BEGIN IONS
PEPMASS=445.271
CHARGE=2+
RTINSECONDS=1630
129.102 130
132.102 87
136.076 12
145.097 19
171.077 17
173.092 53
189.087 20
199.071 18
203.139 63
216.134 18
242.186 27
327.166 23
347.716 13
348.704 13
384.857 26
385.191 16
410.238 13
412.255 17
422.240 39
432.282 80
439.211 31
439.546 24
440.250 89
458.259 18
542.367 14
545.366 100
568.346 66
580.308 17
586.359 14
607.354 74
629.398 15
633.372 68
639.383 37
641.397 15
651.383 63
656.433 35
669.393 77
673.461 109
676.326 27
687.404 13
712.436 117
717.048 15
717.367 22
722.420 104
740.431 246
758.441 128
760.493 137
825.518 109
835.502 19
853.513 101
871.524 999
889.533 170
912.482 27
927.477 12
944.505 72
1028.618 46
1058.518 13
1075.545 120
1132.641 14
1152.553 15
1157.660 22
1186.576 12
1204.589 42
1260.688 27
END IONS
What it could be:
1) ESKLKTAL - confident, 99%
PTMs: none
Chemical formula: C39H72N10O13
Calculated mass: 888.5280 Da
Share of listed intensity explained: 36%
Backbone bonds with an ion: 7 of 7
From protein: Long-chain-fatty-acid--CoA ligase 4 (ACSL4, O60488)
Protein positions: 209-216
Marked peaks: 132.102 y1 | 189.087 a2 | 199.071 b2-H2O | 203.139 y2 | 327.166 b3-H2O | 432.282 y4 | 440.250 b4-H2O | 458.259 b4 | 545.366 y5 | 568.346 b5-H2O | 586.359 b5 | 656.433 y6-NH3 | 669.393 b6-H2O | 673.461 y6 | 687.404 b6 | 740.431 b7-H2O | 758.441 b7 | 760.493 y7 | 889.533 prec

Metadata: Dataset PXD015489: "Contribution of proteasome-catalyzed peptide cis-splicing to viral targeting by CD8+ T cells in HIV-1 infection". Sample origin: Homo sapiens. Cells lysed, HLA-I complexes immunoprecipitated with W6/32, peptides acid-eluted, RP-HPLC fractionated (odd/even pools without beta2-microglobulin), label-free LC-MS/MS on Orbitrap Fusion Lumos with de novo sequencing. Conditions of this sample: strain: C8166; material: T cell line cells; treatment: uninfected; extract: HLA class I-bound peptides (W6/32 immunoprecipitation). The spectra come from peptides that were not subjected to protease digestion. What were the spectra measured on? Orbitrap Fusion Lumos.